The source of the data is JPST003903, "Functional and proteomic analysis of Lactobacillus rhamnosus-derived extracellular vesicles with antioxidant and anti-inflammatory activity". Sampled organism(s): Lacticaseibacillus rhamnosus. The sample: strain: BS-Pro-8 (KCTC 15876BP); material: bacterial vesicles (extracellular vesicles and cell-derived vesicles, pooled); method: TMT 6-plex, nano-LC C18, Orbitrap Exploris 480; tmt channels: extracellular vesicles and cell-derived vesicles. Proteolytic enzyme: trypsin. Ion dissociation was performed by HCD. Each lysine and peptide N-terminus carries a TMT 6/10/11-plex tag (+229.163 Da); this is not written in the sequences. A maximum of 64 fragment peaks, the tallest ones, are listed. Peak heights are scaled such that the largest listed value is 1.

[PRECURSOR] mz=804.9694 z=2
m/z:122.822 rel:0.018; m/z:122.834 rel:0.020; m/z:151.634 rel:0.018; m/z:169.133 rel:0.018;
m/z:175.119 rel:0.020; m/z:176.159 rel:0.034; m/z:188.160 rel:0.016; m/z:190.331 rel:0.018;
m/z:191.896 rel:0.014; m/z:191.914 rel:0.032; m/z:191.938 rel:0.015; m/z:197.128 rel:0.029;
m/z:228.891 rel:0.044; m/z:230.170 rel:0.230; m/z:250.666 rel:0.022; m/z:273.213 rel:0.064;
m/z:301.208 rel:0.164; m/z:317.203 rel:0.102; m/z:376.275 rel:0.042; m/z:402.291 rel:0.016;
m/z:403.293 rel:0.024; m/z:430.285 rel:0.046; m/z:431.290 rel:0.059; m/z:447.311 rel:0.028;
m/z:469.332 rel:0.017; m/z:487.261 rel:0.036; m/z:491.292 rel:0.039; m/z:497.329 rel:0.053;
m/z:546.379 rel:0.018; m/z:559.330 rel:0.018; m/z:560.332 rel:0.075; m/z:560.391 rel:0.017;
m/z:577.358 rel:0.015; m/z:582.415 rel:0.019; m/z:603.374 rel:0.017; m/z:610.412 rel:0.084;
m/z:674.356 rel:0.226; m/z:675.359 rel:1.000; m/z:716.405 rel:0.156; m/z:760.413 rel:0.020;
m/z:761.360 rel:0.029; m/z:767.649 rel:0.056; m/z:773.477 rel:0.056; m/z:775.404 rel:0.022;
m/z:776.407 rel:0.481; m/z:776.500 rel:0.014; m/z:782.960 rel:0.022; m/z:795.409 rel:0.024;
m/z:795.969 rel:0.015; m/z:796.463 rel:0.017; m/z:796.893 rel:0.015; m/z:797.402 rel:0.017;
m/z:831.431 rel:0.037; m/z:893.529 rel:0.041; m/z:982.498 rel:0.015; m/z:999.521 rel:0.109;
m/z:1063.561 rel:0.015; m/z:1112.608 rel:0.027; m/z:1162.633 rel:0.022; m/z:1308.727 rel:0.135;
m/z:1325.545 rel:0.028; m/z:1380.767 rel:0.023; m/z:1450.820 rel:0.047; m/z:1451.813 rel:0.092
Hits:
#1 APVLPAN[Deamidated]LTQAQR: 99%
Elemental formula: C68[13C]4H122N19[15N]O21; Calculated monoisotopic mass: 1607.9198 Da; Explained intensity: 28%; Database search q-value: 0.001
Assigned peaks: 175.119: y1; 716.405: y6; 831.431: y7; 999.521: y9; 1112.608: y10; 1308.727: y12; 301.208: b1; 497.329: b3; 610.412: b4; 893.529: b7; 982.498: y9-17; 273.213: a1; 469.332: a3; 582.415: a4; 795.969: precursor-18(2+); 230.170: cleaved tag